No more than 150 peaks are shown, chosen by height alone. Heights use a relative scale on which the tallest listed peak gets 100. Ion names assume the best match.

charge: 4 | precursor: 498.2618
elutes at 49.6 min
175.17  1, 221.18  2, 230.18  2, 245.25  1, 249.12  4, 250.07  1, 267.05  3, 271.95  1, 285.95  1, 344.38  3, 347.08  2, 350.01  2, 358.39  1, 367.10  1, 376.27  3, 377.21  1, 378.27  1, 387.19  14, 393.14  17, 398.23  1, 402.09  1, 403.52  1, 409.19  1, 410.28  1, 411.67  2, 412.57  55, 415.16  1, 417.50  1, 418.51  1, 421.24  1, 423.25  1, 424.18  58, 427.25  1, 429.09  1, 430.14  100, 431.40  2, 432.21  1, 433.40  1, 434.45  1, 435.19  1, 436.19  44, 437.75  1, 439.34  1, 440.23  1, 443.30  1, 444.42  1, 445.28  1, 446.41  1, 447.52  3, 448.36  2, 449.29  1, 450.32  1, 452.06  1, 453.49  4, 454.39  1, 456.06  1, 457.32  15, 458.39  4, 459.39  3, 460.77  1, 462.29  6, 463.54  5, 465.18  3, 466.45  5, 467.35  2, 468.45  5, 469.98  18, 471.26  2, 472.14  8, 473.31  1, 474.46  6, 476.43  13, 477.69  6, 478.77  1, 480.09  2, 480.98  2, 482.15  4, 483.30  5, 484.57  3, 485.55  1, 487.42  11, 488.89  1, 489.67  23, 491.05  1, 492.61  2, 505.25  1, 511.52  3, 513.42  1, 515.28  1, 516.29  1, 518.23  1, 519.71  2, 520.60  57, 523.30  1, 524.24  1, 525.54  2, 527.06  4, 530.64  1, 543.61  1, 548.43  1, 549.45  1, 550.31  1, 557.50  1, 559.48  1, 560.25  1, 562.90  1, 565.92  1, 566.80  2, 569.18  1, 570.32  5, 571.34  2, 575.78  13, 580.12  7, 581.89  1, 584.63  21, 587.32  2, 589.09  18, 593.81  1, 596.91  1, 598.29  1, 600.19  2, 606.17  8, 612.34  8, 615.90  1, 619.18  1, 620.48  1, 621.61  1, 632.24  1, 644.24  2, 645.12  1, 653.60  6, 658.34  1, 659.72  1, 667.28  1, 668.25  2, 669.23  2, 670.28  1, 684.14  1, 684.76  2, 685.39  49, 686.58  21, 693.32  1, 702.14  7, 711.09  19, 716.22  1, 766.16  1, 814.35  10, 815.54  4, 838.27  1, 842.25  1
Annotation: 520.60 is y6^2; 412.57 is y4^2; 685.39 is b4; 436.19 is y8^3; 686.58 is b4 iso1; 584.63 is b8^2; 711.09 is y9^2; 589.09 is y7^2; 469.98 is y5^2; 393.14 is y7^3; 457.32 is b2; 575.78 is b8-17^2 or b8-18^2; 476.43 is b6^2; 814.35 is b5; 570.32 is b3; 815.54 is b5 iso1; 458.39 is b2 iso1; 344.38 is b1; 571.34 is b3 iso1
Peptide matches:
1. (+229.16)-NLLDEHTDMC(+57.02)K(+229.16)R (high, 99%)
Modifications: a TMT 6/10/11-plex tag on the N-terminus, carbamidomethylation on C10 and a TMT 6/10/11-plex tag on K11
Calculated mass: 1989.0178 Da
Share of listed intensity explained: 47%
Bonds covered: 8 of 11
Protein match: Ral GTPase-activating protein subunit alpha-1 (RALGAPA1, Q6GYQ0)
Protein positions: 549-560
Order not fixed by the main ion series: M9-R12

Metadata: Sample: Homo sapiens. Recorded for this sample: run type: fraction series; material: hiPSC-derived pancreatic endocrine cells and adult pancreatic islets (mixed in TMT pool); extract: basic pH reversed-phase peptide fraction. The digestion used trypsin. Recorded with CID fragmentation (instrument: Orbitrap Fusion). Fragment masses are of low resolution, good to about 0.5 m/z.